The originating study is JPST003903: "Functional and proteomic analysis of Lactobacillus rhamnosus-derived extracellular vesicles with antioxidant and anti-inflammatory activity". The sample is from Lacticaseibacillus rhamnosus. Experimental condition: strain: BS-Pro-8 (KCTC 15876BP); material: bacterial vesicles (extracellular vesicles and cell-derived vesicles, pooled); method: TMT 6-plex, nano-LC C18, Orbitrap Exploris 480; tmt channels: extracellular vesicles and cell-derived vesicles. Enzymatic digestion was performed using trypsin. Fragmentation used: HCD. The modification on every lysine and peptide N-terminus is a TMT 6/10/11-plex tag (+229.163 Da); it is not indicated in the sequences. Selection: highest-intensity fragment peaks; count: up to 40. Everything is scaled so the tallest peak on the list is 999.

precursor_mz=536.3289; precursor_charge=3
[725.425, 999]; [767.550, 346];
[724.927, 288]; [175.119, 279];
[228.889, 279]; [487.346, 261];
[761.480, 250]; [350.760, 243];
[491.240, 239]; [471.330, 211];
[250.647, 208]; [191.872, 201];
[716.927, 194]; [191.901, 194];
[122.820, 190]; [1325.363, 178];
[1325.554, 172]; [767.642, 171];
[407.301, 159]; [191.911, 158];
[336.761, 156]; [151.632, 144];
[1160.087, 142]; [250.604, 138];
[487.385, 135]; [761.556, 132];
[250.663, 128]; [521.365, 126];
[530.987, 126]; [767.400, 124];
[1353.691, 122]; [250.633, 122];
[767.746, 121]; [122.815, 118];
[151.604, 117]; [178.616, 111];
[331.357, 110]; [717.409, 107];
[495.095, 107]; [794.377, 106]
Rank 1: KLIQQFSER
Conf.: very high
Mass error: +2.5 ppm
Backbone bonds with an ion: 4 of 8
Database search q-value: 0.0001
Matched peaks: {"175.119": "y1+", "350.760": "b2++", "407.301": "b3++", "471.330": "b4++", "716.927": "b8++", "794.377": "y6+"}